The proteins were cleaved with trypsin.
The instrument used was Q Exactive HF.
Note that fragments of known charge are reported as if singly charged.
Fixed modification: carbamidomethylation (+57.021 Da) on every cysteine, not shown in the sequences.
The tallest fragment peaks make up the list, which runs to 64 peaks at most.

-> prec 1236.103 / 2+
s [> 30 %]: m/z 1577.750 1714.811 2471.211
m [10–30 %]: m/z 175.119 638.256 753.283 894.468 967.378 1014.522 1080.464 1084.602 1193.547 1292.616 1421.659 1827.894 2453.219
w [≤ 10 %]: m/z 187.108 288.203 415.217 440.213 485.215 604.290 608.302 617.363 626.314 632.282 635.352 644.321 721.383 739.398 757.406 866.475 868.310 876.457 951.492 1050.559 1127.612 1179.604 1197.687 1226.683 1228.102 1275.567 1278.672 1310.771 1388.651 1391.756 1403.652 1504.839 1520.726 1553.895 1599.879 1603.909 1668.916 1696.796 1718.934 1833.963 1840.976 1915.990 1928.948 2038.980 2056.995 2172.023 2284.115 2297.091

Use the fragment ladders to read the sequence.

Precursor at m/z 1236.103 and 2+, hence neutral mass 2470.191 Da.

y ladder, read from the C-terminal end, beginning with water plus a proton (19.018):
y1 175.119: +156.101 = R
y? 638.256: +463.137 = a stretch of undetermined residues
y? 753.283: +115.027 = D
y? 868.310: +115.027 = D
y? 967.378: +99.068 = V
y? 1080.464: +113.086 = L/I
y? 1193.547: +113.083 = L/I
y? 1292.616: +99.069 = V
y? 1421.659: +129.043 = E
y? 1520.726: +99.067 = V
y? 1577.750: +57.024 = G
y? 1714.811: +137.061 = H
y? 1827.894: +113.083 = L/I
y? 1928.948: +101.054 = T
y? 2056.995: +128.047 = Q
y? 2172.023: +115.028 = D
Last y ion to MH+: 299.18 = maybe L/I + W; order not shown

Here is the b series, read from the N-terminus and starting from a proton (1.007):
b2 187.108: +186.101 = maybe S + V; order not shown
b4 415.217: +228.109 = maybe D + L/I, or E + V, or M + P; order not shown
b6 644.321: +229.104 = maybe Q + T; order not shown
b7 757.406: +113.085 = L/I
b8 894.468: +137.062 = H
b9 951.492: +57.024 = G
b10 1050.559: +99.067 = V
b11 1179.604: +129.045 = E
b12 1278.672: +99.068 = V
b13 1391.756: +113.084 = L/I
b14 1504.839: +113.083 = L/I
b15 1603.909: +99.070 = V
b16 1718.934: +115.025 = D
b17 1833.963: +115.029 = D
b? 2297.091: +463.128 = a stretch of undetermined residues
What remains between the final b ion and the whole peptide (MH+, less water)? 156.10 = R

Between the cleavages of b 187.108 and y 2172.023, by the precursor mass: 113.07 = L/I

Reading, N- to C-terminus: <186.101>LDQTLHGVEVLLVDD<463.128>R (unresolved stretches are given as masses). L is written for L/I.

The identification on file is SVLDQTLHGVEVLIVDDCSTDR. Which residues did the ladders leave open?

SV weighs 186.100, for the gap of 186.101.
C[+57.0215]STD weighs 463.137, for the gap of 463.128.
Whole peptide: calculated 2470.201 Da, measured 2470.191.

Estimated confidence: 0.99
Marked peaks: 175.119 (y1); 187.108 (b2); 415.217 (b4); 626.314 (b6-H2O); 638.256 (y5); 644.321 (b6); 739.398 (b7-H2O); 753.283 (y6); 757.406 (b7); 866.475 (a8); 868.310 (y7); 876.457 (b8-H2O); 894.468 (b8); 951.492 (b9); 967.378 (y8); 1050.559 (b10); 1080.464 (y9); 1179.604 (b11); 1193.547 (y10); 1278.672 (b12); 1292.616 (y11); 1391.756 (b13); 1403.652 (y12-H2O); 1421.659 (y12); 1504.839 (b14); 1520.726 (y13); 1577.750 (y14); 1603.909 (b15); 1696.796 (y15-H2O); 1714.811 (y15); 1718.934 (b16); 1827.894 (y16); 1833.963 (b17); 1928.948 (y17); 2038.980 (y18-H2O); 2056.995 (y18); 2172.023 (y19); 2297.091 (b21); 2471.211 (precursor)